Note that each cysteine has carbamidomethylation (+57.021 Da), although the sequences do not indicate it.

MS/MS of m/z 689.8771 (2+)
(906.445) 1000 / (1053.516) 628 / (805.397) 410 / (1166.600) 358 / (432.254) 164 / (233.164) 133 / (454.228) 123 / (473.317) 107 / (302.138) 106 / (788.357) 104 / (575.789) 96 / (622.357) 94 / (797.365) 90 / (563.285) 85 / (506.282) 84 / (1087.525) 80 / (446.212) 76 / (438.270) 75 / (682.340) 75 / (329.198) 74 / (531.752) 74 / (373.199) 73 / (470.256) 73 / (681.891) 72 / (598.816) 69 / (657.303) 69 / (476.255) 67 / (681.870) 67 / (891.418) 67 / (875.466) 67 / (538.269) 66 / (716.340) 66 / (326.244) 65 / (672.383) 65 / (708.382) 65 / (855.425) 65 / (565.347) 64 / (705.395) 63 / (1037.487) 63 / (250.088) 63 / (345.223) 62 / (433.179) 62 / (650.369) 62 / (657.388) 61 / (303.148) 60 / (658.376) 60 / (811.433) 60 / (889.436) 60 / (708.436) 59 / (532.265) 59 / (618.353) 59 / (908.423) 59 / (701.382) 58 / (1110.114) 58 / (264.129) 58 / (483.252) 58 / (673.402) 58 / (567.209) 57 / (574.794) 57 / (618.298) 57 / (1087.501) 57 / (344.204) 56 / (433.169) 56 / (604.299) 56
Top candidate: LVIFTNQMSIGR, confident, 99%
Precursor error: -3.1 ppm
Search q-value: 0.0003
Residues whose order the peaks leave open: L1-V2, N6-M8, I10-R12
Explained peaks: {"326.244": "b3", "345.223": "y3", "432.254": "y4", "473.317": "b4", "574.794": "y10-H2O(2+)", "805.397": "y7", "906.445": "y8", "1053.516": "y9", "1166.600": "y10"}

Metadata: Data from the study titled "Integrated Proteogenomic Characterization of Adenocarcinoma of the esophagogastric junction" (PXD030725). Species sampled: Homo sapiens. Sample conditions: material: esophagogastric junction tissue. The protein sample was treated with trypsin for digestion. Instrument: autoflex.